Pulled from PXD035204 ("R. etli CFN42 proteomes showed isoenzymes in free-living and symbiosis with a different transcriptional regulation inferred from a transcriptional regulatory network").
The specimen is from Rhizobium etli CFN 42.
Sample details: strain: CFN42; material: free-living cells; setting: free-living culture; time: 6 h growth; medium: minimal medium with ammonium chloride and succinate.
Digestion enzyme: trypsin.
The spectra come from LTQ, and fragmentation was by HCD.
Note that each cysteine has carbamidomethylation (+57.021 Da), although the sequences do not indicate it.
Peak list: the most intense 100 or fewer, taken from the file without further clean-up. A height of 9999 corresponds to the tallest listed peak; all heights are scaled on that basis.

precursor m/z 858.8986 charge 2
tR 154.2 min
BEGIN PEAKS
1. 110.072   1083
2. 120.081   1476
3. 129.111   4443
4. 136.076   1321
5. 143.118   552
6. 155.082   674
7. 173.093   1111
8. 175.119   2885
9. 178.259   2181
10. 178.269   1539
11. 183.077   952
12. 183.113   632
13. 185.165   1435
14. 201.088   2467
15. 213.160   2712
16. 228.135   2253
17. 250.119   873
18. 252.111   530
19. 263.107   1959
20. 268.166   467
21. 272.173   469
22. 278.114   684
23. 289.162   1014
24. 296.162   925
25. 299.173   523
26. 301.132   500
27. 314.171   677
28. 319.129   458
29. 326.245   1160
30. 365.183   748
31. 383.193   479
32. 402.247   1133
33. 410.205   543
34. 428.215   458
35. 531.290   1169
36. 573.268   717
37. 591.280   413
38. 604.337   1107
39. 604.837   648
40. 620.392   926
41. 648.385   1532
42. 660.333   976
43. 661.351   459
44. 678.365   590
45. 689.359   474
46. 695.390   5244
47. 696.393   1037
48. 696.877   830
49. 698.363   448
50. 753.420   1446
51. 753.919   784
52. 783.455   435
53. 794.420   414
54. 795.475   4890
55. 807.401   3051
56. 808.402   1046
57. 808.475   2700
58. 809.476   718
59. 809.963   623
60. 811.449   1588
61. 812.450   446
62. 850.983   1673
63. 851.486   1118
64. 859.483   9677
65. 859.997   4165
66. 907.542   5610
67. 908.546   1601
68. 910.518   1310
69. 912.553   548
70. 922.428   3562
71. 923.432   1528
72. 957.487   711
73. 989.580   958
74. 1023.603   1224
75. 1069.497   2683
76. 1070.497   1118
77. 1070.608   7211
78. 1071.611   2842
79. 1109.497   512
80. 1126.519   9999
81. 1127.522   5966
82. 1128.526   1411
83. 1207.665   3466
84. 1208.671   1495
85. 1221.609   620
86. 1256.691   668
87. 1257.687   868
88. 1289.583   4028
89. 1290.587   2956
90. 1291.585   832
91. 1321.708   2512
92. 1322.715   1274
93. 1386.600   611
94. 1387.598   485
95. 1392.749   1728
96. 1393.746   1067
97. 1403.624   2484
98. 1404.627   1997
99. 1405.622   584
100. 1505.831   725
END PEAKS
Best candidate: EALNYGFDFEELNR
Match confidence: firm
PTMs: none; Chemical formula: C77H109N19O26; Precursor mass error: +2.1 ppm; Explained intensity: 37%; Bonds covered: 12 of 13; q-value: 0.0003; Measured neutral mass: 1715.783 Da; Order not fixed by the main ion series: E1-A2
Annotation:
* 120.081 = F immonium
* 136.076 = Y immonium
* 173.093 = a2
* 175.119 = y1
* 183.077 = b2-H2O
* 201.088 = b2
* 289.162 = y2
* 296.162 = b3-H2O
* 299.173 = int. ALN
* 314.171 = b3
* 402.247 = y3
* 410.205 = b4-H2O
* 428.215 = b4
* 531.290 = y4
* 573.268 = b5-H2O
* 591.280 = b5
* 660.333 = y5
* 807.401 = y6
* 808.402 = y6 M+1
* 922.428 = y7
* 923.432 = y7 M+1
* 1069.497 = y8
* 1070.497 = y8 M+1
* 1109.497 = y9-NH3
* 1126.519 = y9
* 1127.522 = y9 M+1
* 1128.526 = y9 M+2
* 1289.583 = y10
* 1290.587 = y10 M+1
* 1291.585 = y10 M+2
* 1386.600 = y11-NH3
* 1387.598 = y11-NH3 M+1
* 1403.624 = y11
* 1404.627 = y11 M+1
* 1405.622 = y11 M+2
Looks chimeric with: VLLANHYVIPLFYR, 2+, precursor 859.49. Ions: b2 213.160, b3 326.245, b6 648.385, y5 695.390, y6 808.475, b7 811.449, y7 907.542, b8 910.518, b9 1023.603, y8 1070.608, y9 1207.665, y10 1321.708, y11 1392.749, y12 1505.831